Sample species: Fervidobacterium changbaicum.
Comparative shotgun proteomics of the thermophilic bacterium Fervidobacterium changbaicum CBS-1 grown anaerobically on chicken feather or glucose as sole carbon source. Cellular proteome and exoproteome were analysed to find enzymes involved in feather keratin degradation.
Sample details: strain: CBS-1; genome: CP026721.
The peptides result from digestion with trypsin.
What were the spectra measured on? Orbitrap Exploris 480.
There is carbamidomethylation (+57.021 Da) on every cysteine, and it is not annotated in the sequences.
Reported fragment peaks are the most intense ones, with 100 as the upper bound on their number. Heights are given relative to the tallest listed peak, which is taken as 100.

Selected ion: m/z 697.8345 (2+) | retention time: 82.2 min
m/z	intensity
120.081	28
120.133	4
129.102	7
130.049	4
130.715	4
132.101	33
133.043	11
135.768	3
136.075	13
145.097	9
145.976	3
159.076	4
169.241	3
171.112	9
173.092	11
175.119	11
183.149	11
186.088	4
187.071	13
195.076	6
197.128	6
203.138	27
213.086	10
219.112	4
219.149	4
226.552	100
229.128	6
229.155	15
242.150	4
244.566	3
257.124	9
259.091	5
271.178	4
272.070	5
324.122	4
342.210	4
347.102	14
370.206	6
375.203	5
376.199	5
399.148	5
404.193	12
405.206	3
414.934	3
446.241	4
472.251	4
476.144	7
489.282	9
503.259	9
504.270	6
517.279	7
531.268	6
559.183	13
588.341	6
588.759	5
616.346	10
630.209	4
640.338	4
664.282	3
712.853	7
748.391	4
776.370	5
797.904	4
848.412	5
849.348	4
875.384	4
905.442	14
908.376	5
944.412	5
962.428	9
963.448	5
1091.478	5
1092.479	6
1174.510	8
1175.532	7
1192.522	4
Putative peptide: IGAGAFVCGEETAL (0.99)
Formula: C60H95N15O21S | Calculated mass: 1393.6548 Da | Matched intensity: 35% | Protein's organism: Fervidobacterium changbaicum | Measured neutral mass: 1393.654 Da | Residues the ladder does not order: I1-G2, G4-A5, G9-E10
Matched peaks:
120.081 imm(F)
132.101 y(1)+
133.043 imm(C(cam))
171.112 b(2)+
186.088 internal GAG
203.138 y(2)+
242.150 b(3)+
257.124 internal GAGA
342.210 a(5)+
347.102 internal CGE
370.206 b(5)+
375.203 internal GAFV
476.144 internal CGEE
489.282 a(6)+
517.279 b(6)+
616.346 b(7)+
776.370 b(8)+
944.412 b(10)-H2O+
962.428 b(10)+
1091.478 b(11)+
1092.479 b(11)+ iso1
1174.510 b(12)-H2O+
1192.522 b(12)+